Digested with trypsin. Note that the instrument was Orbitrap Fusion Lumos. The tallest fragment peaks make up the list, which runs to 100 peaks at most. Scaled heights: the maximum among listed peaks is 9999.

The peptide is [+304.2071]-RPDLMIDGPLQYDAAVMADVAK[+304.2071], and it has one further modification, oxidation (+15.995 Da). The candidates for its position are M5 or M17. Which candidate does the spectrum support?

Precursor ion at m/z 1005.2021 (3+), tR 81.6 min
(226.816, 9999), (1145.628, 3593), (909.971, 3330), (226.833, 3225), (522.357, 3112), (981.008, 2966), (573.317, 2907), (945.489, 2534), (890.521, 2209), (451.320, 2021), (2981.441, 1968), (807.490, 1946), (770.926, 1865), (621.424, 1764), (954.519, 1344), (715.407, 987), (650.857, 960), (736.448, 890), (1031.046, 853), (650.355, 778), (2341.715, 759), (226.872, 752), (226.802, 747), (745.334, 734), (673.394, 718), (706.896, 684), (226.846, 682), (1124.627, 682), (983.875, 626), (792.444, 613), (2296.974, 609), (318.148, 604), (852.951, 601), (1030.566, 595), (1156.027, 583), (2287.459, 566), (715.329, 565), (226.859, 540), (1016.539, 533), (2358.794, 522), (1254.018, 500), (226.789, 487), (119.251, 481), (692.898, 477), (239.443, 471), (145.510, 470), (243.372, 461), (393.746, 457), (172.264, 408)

The assignment to M17 agrees with b13²⁺ at 909.971, b15²⁺ at 981.008 and b7 at 1145.628, while the assignment to M5 does not. Site assignment: M17 ([+304.2071]-RPDLMIDGPLQYDAAVM[+15.9949]ADVAK[+304.2071]).

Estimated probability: 99%
Identified fragments: 1145.628 = b7, 909.971 = b13²⁺, 522.357 = y2, 981.008 = b15²⁺, 573.317 = b7²⁺, 945.489 = b14²⁺, 890.521 = y6-CH4SO, 451.320 = y1, 807.490 = y5, 770.926 = b11²⁺, 621.424 = y3, 954.519 = y6, 650.857 = b9²⁺ iso1, 736.448 = y4, 650.355 = b9²⁺, 673.394 = b3, 706.896 = b10²⁺, 1124.627 = y8, 983.875 = prec-CH4SO³⁺, 318.148 = internal AVM[+15.9949], 393.746 = b4²⁺